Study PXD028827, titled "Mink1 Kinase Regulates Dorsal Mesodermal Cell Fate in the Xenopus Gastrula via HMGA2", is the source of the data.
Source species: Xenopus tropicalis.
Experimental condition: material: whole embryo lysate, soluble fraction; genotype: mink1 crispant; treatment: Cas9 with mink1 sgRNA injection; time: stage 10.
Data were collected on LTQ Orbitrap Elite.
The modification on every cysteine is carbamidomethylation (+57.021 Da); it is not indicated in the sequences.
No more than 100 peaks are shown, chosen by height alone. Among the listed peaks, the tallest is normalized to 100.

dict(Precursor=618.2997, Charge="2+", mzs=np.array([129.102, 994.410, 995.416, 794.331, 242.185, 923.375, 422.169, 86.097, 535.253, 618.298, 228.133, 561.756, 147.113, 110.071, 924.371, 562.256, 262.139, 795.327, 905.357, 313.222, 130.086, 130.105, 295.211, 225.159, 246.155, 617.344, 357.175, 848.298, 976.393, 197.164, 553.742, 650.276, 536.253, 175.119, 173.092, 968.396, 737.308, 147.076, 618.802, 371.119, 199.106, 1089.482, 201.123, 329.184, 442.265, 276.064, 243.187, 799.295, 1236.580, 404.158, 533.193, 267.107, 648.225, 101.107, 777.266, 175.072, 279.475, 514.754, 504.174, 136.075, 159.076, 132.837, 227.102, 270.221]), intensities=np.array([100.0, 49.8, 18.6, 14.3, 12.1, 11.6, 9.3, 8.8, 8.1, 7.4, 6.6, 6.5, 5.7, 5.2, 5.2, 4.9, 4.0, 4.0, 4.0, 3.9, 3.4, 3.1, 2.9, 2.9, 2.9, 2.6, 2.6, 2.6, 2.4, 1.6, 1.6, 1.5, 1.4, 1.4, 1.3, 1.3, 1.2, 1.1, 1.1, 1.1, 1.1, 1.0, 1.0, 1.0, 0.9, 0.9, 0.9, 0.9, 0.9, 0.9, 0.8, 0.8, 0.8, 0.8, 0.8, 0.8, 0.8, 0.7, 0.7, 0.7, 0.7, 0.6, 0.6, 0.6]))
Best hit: LKAEGSDLCDK (99%)
Modified residues: only the fixed ones
Bond coverage: 10 of 10
Fragment assignments: 147.11 -> y(1) | 262.14 -> y(2) | 422.17 -> y(3) | 535.25 -> y(4) | 650.28 -> y(5) | 737.31 -> y(6) | 794.33 -> y(7) | 923.38 -> y(8) | 994.41 -> y(9) | 561.76 -> y(10) 2+ | 242.19 -> b(2) | 313.22 -> b(3) | 442.27 -> b(4) | 1089.48 -> b(10) | 129.10 -> y(1)-H2O | 130.09 -> y(1)-NH3 | 404.16 -> y(3)-H2O | 905.36 -> y(8)-H2O | 976.39 -> y(9)-H2O | 225.16 -> b(2)-NH3 | 295.21 -> b(3)-H2O | 618.30 -> precursor 2+ | 276.06 -> int(CD) | 329.18 -> int(KAE) | 504.17 -> int(DLCD) | 86.10 -> immonium L/I | 101.11 -> immonium K | 130.11 -> y(1)-H2O isotope | 243.19 -> b(2) isotope | 536.25 -> y(4) isotope | 562.26 -> y(10) 2+ isotope | 618.80 -> precursor 2+ isotope | 795.33 -> y(7) isotope | 924.37 -> y(8) isotope | 995.42 -> y(9) isotope